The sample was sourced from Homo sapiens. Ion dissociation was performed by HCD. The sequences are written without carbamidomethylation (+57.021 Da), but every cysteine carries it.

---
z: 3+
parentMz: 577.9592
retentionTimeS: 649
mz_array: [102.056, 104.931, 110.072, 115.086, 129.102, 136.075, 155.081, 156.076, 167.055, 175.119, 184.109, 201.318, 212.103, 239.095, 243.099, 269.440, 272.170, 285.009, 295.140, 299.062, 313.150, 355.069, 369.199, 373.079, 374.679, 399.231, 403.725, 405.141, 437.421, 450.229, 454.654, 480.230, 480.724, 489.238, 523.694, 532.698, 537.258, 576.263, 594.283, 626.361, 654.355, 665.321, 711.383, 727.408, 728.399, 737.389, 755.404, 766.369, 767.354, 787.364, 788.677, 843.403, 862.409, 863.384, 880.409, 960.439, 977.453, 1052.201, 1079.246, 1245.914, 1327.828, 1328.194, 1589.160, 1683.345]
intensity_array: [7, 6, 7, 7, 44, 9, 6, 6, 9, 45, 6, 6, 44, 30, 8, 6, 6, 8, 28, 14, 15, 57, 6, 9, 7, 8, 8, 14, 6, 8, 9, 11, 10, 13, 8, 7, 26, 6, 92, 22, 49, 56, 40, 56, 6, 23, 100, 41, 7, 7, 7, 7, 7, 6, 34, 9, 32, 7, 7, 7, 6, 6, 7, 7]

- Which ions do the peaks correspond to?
  - y1, 175.119
- y4, 450.229
- y5, 537.258
- y6, 594.283
- y7, 665.321
- y8, 766.369
- y9, 880.409
- y10, 977.453
- y10++, 489.238
- b3, 399.231
- b6, 654.355
- b7, 755.404
- y8-H2O++, 374.679
- y9-H2O, 862.409
- y9-NH3, 863.384
- y10-NH3, 960.439
- y10-H2O++, 480.230
- y10-NH3++, 480.724
- b7-H2O, 737.389
- b7-H2O++, 369.199
- a6, 626.361
- a7, 727.408
- int PN-CO, 184.109
- int PN, 212.103
- int TPN-H2O, 295.140
- int TPN, 313.150
- Imm-E, 102.056

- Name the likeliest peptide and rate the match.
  {"RELPSATPNTAGSSSTR": 0.99}

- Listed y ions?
  y1, y4, y5, y6, y7, y8, y9 and y10.

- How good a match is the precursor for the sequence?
  The mass error is +0.6 ppm, as the calculated m/z is 577.9589.

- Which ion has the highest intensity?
  m/z 755.404 corresponds to b7, i.e. the first 7 residues (RELPSAT), charge 1+.